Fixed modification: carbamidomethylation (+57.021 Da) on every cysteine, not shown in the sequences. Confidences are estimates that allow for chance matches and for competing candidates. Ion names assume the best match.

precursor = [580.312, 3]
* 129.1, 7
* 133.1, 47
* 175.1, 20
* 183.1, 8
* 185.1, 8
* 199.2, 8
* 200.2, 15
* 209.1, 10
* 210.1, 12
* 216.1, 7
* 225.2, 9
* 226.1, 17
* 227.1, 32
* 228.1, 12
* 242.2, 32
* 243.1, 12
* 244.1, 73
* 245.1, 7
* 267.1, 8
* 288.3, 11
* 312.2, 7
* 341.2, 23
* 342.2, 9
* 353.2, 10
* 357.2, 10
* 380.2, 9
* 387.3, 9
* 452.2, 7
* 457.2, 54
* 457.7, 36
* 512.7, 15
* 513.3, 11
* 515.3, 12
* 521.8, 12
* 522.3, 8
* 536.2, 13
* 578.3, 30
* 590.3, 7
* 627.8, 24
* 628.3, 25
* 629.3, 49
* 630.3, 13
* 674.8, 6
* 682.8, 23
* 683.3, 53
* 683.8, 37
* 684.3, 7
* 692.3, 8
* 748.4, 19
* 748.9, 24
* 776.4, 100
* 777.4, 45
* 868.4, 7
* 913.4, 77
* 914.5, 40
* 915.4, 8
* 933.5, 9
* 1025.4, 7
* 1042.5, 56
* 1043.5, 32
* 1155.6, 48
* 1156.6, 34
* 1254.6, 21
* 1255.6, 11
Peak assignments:
y6 776.4
y7 913.4
b2 244.1
y8 1042.5
y7(2+) 457.2
y5 629.3
y9 1155.6
y6 isotope 777.4
y7 isotope 914.5
y9 isotope 1156.6
y8 isotope 1043.5
y9(2+) 578.3
y10(2+) 628.3
y12(2+) 748.9
y11-H2O(2+) 682.8
y10 1254.6
y1 175.1
b2-H2O 226.1
y8-H2O(2+) 512.7
y5 isotope 630.3
y4 515.3
y8(2+) 521.8
y10 isotope 1255.6
y2 288.3
b3 357.2
y3 387.3
y11(2+) 692.3
a2 216.1
y8-NH3 1025.4
Candidates:
1. DQLQVLEHFNQVLR (0.99)
Molecular formula: C77H123N23O23; Calculated monoisotopic mass: 1737.9162 Da; Share of listed intensity explained: 62%; Bond coverage: 12 of 13; Protein match: Ribonuclease, Rne/Rng family (Tery_0483, Q118Y5); Residues: 347-360; Species: Trichodesmium erythraeum; Precursor neutral mass: 1737.914 Da

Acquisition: Taxonomy: Trichodesmium erythraeum IMS101. The sample: strain: IMS101. Digestion: trypsin. For these measurements the instrument was Orbitrap Fusion. Fragment tolerance: 0.5 m/z.